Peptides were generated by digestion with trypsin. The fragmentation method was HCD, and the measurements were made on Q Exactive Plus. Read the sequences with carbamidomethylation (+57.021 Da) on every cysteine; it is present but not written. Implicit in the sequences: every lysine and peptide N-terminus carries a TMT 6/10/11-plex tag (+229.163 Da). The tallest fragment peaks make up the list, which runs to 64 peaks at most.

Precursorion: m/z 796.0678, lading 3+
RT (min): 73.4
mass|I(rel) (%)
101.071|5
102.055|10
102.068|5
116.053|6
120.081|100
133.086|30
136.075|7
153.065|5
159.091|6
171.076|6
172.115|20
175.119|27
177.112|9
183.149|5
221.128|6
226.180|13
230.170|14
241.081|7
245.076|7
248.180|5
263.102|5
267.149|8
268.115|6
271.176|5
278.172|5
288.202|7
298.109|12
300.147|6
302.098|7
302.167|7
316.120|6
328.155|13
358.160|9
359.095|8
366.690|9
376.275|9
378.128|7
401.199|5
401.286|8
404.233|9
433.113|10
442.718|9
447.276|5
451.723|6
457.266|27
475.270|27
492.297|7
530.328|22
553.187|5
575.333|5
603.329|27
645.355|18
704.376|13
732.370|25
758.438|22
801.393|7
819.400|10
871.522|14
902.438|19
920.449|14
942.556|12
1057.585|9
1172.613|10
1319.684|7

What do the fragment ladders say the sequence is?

A precursor at m/z 796.0678 with charge 3+ means a neutral mass of 2385.182 Da.

The y-ion series, read from the C-terminus, with a start of 19.018 (water plus a proton):
y1 175.119: +156.101 = R
y2 288.202: +113.083 = L/I
y3 401.286: +113.084 = L/I
y4 530.328: +129.042 = E
y5 645.355: +115.027 = D
y6 758.438: +113.083 = L/I
y7 871.522: +113.084 = L/I
y8 942.556: +71.034 = A
y9 1057.585: +115.029 = D
y10 1172.613: +115.028 = D
y11 1319.684: +147.071 = F
Difference between MH+ and the last y ion: 1066.50 = residues not identified by this step

Reading from the N-terminal end, the b series starts at a proton (1.007):
b2 404.233: +403.226 = possibly S + S, after taking off the terminal +229.16
b3 475.270: +71.037 = A
b4 603.329: +128.059 = Q
b5 732.370: +129.041 = E
b6 819.400: +87.030 = S
b7 920.449: +101.049 = T

Across the two ladders, b 920.449 to the complement of y 1319.684: 147.06 = F

From these steps alone: [gap 403.226]AQESTFFDDALLDELLR. I and L are not distinguished.

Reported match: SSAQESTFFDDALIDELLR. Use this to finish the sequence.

The gap of 403.226 is (+229.16)-SS, calculated 403.227.
The peptide's calculated mass is 2385.190 Da.

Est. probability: 0.99
Fragment ions: 120.081: imm F, 475.270: b3, 175.119: y1, 603.329: b4, 732.370: b5, 530.328: y4, 758.438: y6, 902.438: b7-H2O, 645.355: y5, 230.170: cleaved tag, 920.449: b7, 871.522: y7, 704.376: a5, 942.556: y8, 102.055: imm E, 819.400: b6, 1172.613: y10, 404.233: b2, 1057.585: y9, 358.160: int(IDE), 401.286: y3, 801.393: b6-H2O, 245.076: int(DE), 288.202: y2, 378.128: int(FDD), 302.098: int(DDA), 1319.684: y11, 263.102: int(FD), 101.071: imm Q, 447.276: a3, 575.333: a4, 271.176: y2-NH3